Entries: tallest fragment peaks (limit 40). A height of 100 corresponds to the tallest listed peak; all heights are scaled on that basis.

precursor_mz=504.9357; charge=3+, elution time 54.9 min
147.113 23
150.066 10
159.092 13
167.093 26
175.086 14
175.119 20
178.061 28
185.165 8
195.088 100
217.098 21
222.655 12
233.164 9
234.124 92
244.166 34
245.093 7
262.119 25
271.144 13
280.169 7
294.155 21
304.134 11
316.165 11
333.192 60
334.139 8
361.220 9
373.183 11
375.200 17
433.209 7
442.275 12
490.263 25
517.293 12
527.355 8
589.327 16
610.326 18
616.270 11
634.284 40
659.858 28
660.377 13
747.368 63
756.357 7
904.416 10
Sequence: GHVADFVLDDLRR 99%
Bond coverage: 6 of 12
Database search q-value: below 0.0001
Stretches of unproven order: G1-H2, A4-D5, F6-D9, L11-R12
Fragment ions:
| m/z | ion |
|---|---|
| 167.093 | a2 |
| 175.119 | y1 |
| 195.088 | b2 |
| 222.655 | y3^2 |
| 280.169 | y4^2 |
| 294.155 | b3 |
| 334.139 | int(ADF) |
| 433.209 | int(VADF) |
| 517.293 | y8^2 |
| 610.326 | y10^2 |
| 659.858 | y11^2 |

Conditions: Source organism: Bos taurus. Conditions of this sample: material: anterior pituitary; time: 21 weeks of age. Protease used: trypsin. MS/MS on Q Exactive HF, fragmentation by HCD.